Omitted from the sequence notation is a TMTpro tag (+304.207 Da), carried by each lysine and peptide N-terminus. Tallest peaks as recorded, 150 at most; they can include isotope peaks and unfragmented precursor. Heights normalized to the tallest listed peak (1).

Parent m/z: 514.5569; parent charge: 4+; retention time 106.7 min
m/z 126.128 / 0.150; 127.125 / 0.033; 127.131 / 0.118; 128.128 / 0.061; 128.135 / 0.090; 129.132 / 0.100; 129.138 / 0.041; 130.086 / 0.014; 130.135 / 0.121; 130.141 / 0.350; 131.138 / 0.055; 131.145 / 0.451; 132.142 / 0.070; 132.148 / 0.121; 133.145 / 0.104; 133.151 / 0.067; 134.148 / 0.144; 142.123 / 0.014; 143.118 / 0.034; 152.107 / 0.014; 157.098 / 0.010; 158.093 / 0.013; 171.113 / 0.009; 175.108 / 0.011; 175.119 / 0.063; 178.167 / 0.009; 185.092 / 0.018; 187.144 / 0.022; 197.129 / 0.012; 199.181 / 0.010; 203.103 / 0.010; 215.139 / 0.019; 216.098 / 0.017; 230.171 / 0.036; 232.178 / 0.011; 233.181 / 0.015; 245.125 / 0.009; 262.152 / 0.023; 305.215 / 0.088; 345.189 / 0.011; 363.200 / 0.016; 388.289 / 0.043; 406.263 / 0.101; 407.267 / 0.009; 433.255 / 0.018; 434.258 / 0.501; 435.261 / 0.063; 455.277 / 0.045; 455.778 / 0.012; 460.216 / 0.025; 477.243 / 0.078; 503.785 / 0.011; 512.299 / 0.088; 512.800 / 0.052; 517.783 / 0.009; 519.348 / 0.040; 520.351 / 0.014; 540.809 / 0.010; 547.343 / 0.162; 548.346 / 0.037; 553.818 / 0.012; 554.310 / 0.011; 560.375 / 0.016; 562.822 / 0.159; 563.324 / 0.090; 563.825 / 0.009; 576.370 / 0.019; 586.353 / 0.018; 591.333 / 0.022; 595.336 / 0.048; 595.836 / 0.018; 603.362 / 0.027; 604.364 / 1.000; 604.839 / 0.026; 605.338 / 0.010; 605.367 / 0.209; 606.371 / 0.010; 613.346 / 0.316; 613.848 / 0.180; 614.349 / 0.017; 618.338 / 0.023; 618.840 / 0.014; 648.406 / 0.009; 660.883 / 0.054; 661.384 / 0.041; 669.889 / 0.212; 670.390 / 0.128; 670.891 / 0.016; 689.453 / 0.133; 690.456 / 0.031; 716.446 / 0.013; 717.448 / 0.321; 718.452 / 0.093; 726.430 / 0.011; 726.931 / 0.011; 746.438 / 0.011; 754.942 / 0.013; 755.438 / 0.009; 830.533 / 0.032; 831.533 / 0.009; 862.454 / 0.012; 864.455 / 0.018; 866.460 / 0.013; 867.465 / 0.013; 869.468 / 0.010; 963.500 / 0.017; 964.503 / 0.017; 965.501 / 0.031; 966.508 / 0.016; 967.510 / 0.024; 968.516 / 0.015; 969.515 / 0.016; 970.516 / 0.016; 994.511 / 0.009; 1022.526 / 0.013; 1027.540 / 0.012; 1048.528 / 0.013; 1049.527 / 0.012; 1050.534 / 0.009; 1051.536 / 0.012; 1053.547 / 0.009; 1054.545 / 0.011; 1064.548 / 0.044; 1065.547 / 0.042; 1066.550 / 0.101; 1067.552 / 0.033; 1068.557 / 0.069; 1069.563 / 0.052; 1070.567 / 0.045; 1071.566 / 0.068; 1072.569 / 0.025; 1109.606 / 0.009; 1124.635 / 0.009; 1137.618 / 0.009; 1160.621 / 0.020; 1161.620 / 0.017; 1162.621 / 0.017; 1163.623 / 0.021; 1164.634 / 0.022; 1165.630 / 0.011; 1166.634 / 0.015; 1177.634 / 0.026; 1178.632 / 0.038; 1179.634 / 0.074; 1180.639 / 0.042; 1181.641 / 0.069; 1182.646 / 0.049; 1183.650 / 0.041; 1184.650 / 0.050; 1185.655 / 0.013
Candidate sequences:
- EIGILTTNKNTSR 99%
Explained intensity: 80% | Order taken from the database: none
Interpreted peaks: 126.13 is reporter, 127.13 is reporter, 127.13 is reporter, 128.13 is reporter, 128.14 is reporter, 129.13 is reporter, 129.14 is reporter, 130.14 is reporter, 130.14 is reporter, 131.14 is reporter, 131.15 is reporter, 132.14 is reporter, 132.15 is reporter, 133.15 is reporter, 133.15 is reporter, 134.15 is reporter, 143.12 is internal IG-CO, 158.09 is y1-NH3, 171.11 is internal IG, 175.11 is internal TT-CO, 175.12 is y1, 185.09 is internal TT-H2O, 187.14 is internal LT-CO, 197.13 is internal LT-H2O, 203.10 is internal TT, 215.14 is internal LT, 216.10 is internal TN, 245.13 is y2-NH3, 262.15 is y2, 305.22 is tag ion, 345.19 is y3-H2O, 363.20 is y3, 406.26 is a1, 407.27 is a1 iso1, 434.26 is b1, 435.26 is b1 iso1, 455.28 is y5²⁺, 455.78 is y5²⁺ iso1, 460.22 is y4-NH3, 477.24 is y4, 503.79 is y6-NH3²⁺, 512.30 is y6²⁺, 512.80 is y6²⁺ iso1, 519.35 is a2, 520.35 is a2 iso1, 547.34 is b2, 548.35 is b2 iso1, 553.82 is y7-H2O²⁺, 554.31 is y7-NH3²⁺, 562.82 is y7²⁺, 563.32 is y7²⁺ iso1, 563.83 is y7²⁺ iso2, 576.37 is a3, 586.35 is b3-H2O, 604.36 is b3, 604.84 is y8-NH3²⁺, 605.34 is y8-NH3²⁺ iso1, 605.37 is b3 iso1, 606.37 is b3 iso2, 613.35 is y8²⁺, 613.85 is y8²⁺ iso1, 614.35 is y8²⁺ iso2, 648.41 is internal TNK, 660.88 is y9-H2O²⁺, 661.38 is y9-H2O²⁺ iso1, 669.89 is y9²⁺, 670.39 is y9²⁺ iso1, 670.89 is y9²⁺ iso2, 689.45 is a4, 690.46 is a4 iso1, 717.45 is b4, 718.45 is b4 iso1, 726.43 is y10²⁺, 726.93 is y10²⁺ iso1, 754.94 is y11²⁺, 755.44 is y11²⁺ iso1, 830.53 is b5, 831.53 is b5 iso1, 1124.64 is y7

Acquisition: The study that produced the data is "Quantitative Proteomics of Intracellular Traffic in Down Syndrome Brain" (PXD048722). The specimen is from Mus musculus. Cortex synaptic (Triton-insoluble) fraction; urea/thiourea extraction, barocycler trypsin digestion, TMTpro 16plex labelling, high-pH reversed-phase fractionation with concatenation; nanoLC C18 on Orbitrap Eclipse with FAIMS (CV -45/-60/-75), HCD MS2. The sample: strain: Ts65Dn x B6C3F1 offspring; material: cerebral cortex synaptic fraction; extract: Triton-insoluble synaptic fraction. The enzyme used for digestion was trypsin.